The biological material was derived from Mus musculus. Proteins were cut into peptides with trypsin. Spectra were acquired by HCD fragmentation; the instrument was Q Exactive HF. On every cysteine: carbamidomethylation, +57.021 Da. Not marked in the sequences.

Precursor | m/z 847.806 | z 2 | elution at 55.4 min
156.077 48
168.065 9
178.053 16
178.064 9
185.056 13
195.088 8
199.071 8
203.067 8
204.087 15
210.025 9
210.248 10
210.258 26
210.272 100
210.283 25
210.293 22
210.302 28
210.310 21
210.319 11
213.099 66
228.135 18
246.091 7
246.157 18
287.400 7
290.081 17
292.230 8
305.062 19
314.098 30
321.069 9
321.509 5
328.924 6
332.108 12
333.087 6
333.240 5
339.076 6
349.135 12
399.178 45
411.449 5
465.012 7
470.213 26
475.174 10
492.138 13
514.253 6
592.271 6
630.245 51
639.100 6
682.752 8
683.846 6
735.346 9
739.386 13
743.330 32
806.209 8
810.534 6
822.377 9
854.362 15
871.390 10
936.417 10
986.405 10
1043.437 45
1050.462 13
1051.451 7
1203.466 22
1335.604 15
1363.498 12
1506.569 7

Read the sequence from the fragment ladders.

The precursor at m/z 847.806, charge 2+, has a neutral mass of 1693.597 Da.

y fragments, read from the C-terminus, starting with one water and one proton (19.018):
y1 156.077: +137.059 = H
y2 213.099: +57.022 = G
y3 399.178: +186.079 = W
y4 470.213: +71.035 = A
y5 630.245: +160.032 = C(+57.02)
y6 743.330: +113.085 = L/I
y7 871.390: +128.060 = Q
y8 986.405: +115.015 = D
y9 1043.437: +57.032 = G
y10 1203.466: +160.029 = C(+57.02)
y11 1363.498: +160.032 = C(+57.02)
Last y ion to MH+: 331.11 = an unread stretch

b ladder as read from the N-terminus, with a proton (1.007) as the base:
b2 203.067: +202.060 = a gap consistent with A + M, or D + S
b3 332.108: +129.041 = E
b4 492.138: +160.030 = C(+57.02)

Putting the steps together: (202.060 Da)ECCGDQLCAWGH. This is not a full sequence. I and L are not distinguished.

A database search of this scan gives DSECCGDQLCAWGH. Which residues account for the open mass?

DS accounts for the 202.060 gap (calc. 202.059).
Calculated mass 1693.592 Da; observed 1693.597 Da.

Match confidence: high, 99%
Assigned peaks: 156.077 is y1, 185.056 is b2-18, 195.088 is y2-18, 203.067 is b2, 213.099 is y2, 290.081 is EC internal, 314.098 is b3-18, 321.069 is CC internal, 332.108 is b3, 333.087 is CGD internal, 399.178 is y3, 470.213 is y4, 475.174 is CAWG internal, 492.138 is b4, 630.245 is y5, 743.330 is y6, 806.209 is b7-18, 854.362 is y7-17, 871.390 is y7, 986.405 is y8, 1043.437 is y9, 1203.466 is y10, 1363.498 is y11